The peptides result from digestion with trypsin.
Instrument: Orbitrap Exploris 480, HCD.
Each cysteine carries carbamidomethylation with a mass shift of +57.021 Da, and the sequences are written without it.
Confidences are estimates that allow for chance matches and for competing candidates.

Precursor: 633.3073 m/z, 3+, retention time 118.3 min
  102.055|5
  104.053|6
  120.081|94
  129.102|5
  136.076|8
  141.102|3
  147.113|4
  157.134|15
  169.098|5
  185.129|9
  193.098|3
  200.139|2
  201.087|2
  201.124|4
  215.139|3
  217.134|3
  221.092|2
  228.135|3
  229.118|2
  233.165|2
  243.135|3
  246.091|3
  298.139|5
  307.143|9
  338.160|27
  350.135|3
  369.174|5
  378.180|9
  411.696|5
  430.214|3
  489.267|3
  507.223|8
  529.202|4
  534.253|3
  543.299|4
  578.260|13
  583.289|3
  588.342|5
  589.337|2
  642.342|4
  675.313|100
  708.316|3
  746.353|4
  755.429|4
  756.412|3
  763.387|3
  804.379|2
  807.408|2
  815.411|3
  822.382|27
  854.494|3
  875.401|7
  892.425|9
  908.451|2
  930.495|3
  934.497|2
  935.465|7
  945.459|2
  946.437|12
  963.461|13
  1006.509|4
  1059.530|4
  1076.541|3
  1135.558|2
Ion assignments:
147.113 → y_1 +K
307.143 → y_2 +C
378.180 → y_3 +A
507.223 → y_4 +E
578.260 → y_5 +A
675.313 → y_6 +P
338.160 → y_6²⁺
822.382 → y_7 +F
411.696 → y_7²⁺
935.465 → y_8 +L
1006.509 → y_9 +A
185.129 → b_2 +AL
430.214 → b_4 +MN
543.299 → b_5 +L
763.387 → b_7 +GY
892.425 → b_8 +E
963.461 → b_9 +A
1076.541 → b_10 +L
129.102 → y_1-H2O
583.289 → b_6-NH3
746.353 → b_7-NH3
875.401 → b_8-NH3
945.459 → b_9-H2O
946.437 → b_9-NH3
157.134 → a_2
141.102 → internal PA-CO
169.098 → internal PA
193.098 → internal GY-CO
200.139 → internal NL-CO
201.087 → internal EA
221.092 → internal GY
228.135 → internal NL
246.091 → internal MN
298.139 → internal PAE
350.135 → internal GYE
102.055 → E immonium
104.053 → M immonium
120.081 → F immonium
136.076 → Y immonium
Sequence: ALMNLGYEALFPAEACK
Match probability: 0.99
Mass error: -6.0 ppm | Explained intensity: 85% | Bonds covered: 13 of 16 | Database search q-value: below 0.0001 | Observed mass: 1896.900 Da | Residues the ladder does not order: A1-L2, M3-N4, G6-Y7
Probably mixed in: IKADDVIVIDNLVAAEAK/3 at m/z 633.03, with y_5 489.267, b_6 642.342, b_7 755.429, b_8 854.494, y_9 930.495